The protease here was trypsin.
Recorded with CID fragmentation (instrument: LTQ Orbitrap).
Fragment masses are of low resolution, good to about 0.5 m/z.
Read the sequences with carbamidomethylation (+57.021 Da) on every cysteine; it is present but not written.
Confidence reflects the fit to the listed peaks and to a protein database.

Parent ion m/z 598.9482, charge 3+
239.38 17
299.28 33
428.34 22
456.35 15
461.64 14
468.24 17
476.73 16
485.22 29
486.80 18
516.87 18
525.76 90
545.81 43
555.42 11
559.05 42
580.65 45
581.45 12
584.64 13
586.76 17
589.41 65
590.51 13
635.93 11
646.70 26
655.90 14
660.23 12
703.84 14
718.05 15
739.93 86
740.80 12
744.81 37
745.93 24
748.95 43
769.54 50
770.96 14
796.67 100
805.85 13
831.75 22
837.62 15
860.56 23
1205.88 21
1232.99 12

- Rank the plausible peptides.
  #1 NAIWLFDCGEGTQQR	0.99

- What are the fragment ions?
  * 589.41 = y5
* 525.76 = y9++
* 655.90 = y11++
* 748.95 = y12++
* 805.85 = y13++
* 299.28 = b3
* 485.22 = b4
* 860.56 = b7
* 516.87 = y9-H2O++
* 739.93 = y12-H2O++
* 796.67 = y13-H2O++
* 468.24 = y8++ or b4-NH3
* 590.51 = y5 13C

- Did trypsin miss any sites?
  None.